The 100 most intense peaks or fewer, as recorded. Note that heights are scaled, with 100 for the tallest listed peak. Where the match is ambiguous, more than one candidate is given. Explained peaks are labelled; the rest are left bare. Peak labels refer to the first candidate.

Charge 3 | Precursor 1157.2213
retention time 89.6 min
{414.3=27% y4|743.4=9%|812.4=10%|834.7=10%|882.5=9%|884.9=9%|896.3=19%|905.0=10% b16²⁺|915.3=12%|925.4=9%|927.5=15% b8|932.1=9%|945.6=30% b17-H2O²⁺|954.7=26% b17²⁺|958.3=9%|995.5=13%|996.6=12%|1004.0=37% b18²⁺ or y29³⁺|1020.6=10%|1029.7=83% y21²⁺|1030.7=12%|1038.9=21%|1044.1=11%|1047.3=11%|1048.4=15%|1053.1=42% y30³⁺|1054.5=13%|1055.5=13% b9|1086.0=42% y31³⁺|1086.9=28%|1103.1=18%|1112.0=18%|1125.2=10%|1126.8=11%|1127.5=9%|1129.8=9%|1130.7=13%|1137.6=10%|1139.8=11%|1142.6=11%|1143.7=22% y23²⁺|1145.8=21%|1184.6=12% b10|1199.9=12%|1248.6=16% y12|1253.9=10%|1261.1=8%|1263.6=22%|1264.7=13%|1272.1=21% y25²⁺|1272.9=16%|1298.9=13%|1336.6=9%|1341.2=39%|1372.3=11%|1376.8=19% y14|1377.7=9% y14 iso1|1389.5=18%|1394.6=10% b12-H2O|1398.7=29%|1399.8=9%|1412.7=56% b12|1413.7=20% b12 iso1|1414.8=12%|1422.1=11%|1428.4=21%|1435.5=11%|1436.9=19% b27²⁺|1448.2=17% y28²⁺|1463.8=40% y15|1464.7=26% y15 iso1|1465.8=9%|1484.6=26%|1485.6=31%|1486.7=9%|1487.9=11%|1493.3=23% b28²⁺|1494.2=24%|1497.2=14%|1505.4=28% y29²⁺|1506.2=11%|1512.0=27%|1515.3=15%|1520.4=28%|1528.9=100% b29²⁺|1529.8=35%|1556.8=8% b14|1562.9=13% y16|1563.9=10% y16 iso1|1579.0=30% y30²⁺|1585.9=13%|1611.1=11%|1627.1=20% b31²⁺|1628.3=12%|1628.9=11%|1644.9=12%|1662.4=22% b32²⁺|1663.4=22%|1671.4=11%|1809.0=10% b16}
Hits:
#1 TIVFNTNHQELDGSETVVSGASC[Carbamidomethyl]TTNSLAPVAK with a sodium ion in place of a proton (+21.982 Da) (unlocalised) - 90%

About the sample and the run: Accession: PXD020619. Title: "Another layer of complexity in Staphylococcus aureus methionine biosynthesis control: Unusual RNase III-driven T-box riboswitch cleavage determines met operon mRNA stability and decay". This sample is of Staphylococcus aureus subsp. aureus str. Newman origin. Conditions of this sample: strain: Newman; material: cells; medium: chemically defined medium without methionine; treatment: methionine addition after methionine deprivation; dose: 10 mM methionine; time: 60 min after methionine addition; method: Orbitrap Elite, label-free. Enzymatic digestion was performed using trypsin. Spectra were acquired by CID fragmentation. The fragment scans are low resolution (about ±0.5 m/z).